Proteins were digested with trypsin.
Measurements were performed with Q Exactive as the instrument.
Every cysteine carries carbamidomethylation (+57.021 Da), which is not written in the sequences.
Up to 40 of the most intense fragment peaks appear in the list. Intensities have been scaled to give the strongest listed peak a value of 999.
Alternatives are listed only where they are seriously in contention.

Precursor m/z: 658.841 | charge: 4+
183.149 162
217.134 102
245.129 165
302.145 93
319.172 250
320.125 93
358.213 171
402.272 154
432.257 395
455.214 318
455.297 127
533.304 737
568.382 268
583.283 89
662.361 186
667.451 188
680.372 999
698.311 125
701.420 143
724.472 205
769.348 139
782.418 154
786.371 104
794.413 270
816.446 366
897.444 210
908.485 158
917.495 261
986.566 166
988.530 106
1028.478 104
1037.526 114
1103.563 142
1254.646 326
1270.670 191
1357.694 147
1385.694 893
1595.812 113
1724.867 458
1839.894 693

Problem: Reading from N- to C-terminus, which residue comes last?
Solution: Arginine, symbol R.

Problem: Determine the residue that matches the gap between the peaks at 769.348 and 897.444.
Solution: The separation is 128.096, consistent with lysine (K) at residue mass 128.095.

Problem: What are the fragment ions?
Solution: y3 319.17 | y4 432.26 | y5 533.30 | y6 680.37 | y8 908.49 | y9 1037.53 | b5 583.28 | b6 698.31 | b7 769.35 | b8 897.44 | b11 1254.65 | b12 1385.69 | b14 1595.81 | b15 1724.87 | b16 1839.89 | y3-NH3 302.15 | y6-H2O 662.36 | a12 1357.69 | internal-PF-CO 217.13 | internal-PF 245.13 | internal-PFL 358.21 | internal-PIED 455.21

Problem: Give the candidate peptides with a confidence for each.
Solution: DPVRDDAKPFLMPIEDIFTISGR
Confidence in the match: confident, 99%

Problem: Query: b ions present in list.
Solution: b5, b6, b7, b8, b11, b12, b14, b15 and b16.